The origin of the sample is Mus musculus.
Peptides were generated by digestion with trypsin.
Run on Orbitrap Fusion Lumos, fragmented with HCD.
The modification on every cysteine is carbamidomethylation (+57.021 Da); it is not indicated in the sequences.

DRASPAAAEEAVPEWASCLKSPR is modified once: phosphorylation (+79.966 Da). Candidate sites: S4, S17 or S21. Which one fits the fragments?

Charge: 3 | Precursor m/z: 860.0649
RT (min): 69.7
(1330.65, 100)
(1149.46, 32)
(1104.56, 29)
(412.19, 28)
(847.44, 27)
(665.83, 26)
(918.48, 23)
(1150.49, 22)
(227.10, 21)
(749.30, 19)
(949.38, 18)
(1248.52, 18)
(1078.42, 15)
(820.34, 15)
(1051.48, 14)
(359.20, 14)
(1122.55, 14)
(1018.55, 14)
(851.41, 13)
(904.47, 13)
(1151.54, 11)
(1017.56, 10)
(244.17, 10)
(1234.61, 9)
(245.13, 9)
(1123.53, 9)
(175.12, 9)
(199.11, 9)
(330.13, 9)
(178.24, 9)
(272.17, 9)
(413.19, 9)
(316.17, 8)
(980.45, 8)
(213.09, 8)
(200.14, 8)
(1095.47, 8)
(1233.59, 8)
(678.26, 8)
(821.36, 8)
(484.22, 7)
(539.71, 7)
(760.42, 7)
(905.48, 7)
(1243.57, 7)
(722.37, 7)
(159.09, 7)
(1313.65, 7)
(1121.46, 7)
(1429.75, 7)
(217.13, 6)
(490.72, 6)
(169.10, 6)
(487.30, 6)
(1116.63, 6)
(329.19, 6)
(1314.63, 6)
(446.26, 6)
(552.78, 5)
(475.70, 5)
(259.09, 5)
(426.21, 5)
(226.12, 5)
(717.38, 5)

The location is S4: DRAS(+79.97)PAAAEEAVPEWASCLKSPR. What is seen for y9 at 1104.56, b11 at 1149.46 and y11 at 1330.65 fits S4 and does not fit S17. Evidence: y9 at 1104.56, b11 at 1149.46 and y11 at 1330.65. Fits S4. Does not fit S21.

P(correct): 99%
Peak annotations:
* 159.09 = imm(W)
* 169.10 = PA internal
* 175.12 = y1
* 199.11 = PE-CO internal
* 227.10 = PE internal
* 259.09 = EE internal
* 272.17 = y2
* 330.13 = AEE internal
* 359.20 = y3
* 412.19 = b4-H3PO4
* 426.21 = b9-H3PO4 2+
* 484.22 = PEWA internal
* 487.30 = y4
* 490.72 = b10-H3PO4 2+
* 539.71 = b10 2+
* 552.78 = y9 2+
* 665.83 = y11 2+
* 678.26 = b6
* 722.37 = b8-H3PO4
* 749.30 = b7
* 760.42 = y6
* 820.34 = b8
* 847.44 = y7
* 851.41 = b9-H3PO4
* 918.48 = y8
* 949.38 = b9
* 980.45 = b10-H3PO4
* 1051.48 = b11-H3PO4
* 1078.42 = b10
* 1104.56 = y9
* 1121.46 = a11
* 1149.46 = b11
* 1233.59 = y10
* 1234.61 = y10 13C
* 1248.52 = b12
* 1313.65 = y11-NH3
* 1330.65 = y11
* 1429.75 = y12